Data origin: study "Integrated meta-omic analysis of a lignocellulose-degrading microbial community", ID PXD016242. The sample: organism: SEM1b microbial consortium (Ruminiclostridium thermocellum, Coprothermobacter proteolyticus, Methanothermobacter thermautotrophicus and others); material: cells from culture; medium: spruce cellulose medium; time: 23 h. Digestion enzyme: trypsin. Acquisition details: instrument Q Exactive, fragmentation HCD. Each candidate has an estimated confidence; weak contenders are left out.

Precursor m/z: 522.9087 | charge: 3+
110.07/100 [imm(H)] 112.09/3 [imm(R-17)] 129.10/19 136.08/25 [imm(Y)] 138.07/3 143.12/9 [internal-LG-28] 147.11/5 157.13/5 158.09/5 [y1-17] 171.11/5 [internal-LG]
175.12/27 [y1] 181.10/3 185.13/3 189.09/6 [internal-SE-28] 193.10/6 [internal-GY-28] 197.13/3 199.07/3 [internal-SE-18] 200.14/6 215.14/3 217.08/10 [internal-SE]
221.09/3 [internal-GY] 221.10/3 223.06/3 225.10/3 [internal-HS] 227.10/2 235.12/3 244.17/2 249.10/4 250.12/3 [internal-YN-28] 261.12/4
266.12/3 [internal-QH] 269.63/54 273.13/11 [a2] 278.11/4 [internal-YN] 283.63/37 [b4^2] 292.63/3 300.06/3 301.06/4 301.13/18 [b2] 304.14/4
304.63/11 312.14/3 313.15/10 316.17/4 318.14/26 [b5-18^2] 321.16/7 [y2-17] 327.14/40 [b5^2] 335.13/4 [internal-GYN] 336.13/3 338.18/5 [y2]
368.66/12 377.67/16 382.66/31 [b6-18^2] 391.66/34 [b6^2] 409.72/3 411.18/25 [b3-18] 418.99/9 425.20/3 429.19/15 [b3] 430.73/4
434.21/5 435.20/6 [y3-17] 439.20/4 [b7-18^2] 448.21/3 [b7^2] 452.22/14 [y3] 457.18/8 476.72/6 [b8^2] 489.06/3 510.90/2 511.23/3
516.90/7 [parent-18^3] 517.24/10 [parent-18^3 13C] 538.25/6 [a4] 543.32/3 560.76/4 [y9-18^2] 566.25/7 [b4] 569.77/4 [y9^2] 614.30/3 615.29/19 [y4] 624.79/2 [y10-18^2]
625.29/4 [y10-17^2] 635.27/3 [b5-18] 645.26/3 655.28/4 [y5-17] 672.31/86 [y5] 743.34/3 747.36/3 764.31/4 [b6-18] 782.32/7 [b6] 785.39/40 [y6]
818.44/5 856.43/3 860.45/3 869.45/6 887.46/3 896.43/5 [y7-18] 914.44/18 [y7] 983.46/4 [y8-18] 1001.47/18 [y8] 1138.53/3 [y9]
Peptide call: HYQHSELGYNYR
Est. probability: 99%
Also possible: none close
Mods: none
Precursor error: +2.0 ppm
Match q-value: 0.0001
Protein: Glutamine--scyllo-inositol transaminase (Cthe_2345, A3DHW8)
Order not fixed by the main ion series: H1-Y2